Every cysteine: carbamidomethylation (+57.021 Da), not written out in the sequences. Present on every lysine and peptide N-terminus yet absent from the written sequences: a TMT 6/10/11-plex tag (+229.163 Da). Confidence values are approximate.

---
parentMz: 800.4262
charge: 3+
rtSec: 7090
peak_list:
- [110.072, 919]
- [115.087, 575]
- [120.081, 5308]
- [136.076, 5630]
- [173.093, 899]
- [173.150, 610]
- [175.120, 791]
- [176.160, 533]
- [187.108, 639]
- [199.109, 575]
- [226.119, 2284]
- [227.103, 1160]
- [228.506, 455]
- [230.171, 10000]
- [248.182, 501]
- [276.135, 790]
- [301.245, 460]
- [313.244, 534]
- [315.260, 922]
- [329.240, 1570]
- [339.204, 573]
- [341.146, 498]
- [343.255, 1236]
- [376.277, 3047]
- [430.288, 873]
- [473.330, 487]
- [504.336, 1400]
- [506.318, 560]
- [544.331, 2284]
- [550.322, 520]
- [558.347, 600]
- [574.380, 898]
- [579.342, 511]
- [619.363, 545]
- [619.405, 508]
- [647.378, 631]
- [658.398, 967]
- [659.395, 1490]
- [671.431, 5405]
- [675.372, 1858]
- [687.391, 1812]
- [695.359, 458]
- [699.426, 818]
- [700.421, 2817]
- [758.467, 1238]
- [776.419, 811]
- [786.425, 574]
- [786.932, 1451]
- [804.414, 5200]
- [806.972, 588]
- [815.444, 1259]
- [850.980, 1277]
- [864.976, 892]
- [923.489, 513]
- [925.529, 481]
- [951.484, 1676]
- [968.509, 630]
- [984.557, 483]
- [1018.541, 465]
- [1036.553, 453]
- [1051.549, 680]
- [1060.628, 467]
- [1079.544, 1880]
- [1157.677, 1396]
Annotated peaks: 1060.628 (y8); 1157.677 (y9 +P); 579.342 (y9++); 329.240 (b1 +V); 430.288 (b2 +T); 544.331 (b3 +N); 675.372 (b4 +M); 804.414 (b5 +E); 951.484 (b6 +F); 1079.544 (b7 +Q); 301.245 (a1); 647.378 (a4); 776.419 (a5); 923.489 (a6); 1051.549 (a7); 339.204 (PQI internal); 700.421 (PGTSK internal); 120.081 (imm(F)); 136.076 (imm(Y)); 230.171 (whole tag)
Best candidate: VTNMEFQYPGTSKPQIT, 99%
PTMs: only the fixed ones
Calculated monoisotopic mass: 2398.2608 Da
Precursor mass error: -1.7 ppm
Matched intensity: 51%
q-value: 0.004
Organism: Saccharomyces cerevisiae
Observed mass: 2398.257 Da
Specificity: one end was not made by the enzyme
Residues the ladder does not order: G10-T17

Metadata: The specimen is from Saccharomyces cerevisiae. The sample: strain: BY4743 (diploid); material: isolated nuclei. Cleaved with trypsin. The instrument used was Q Exactive.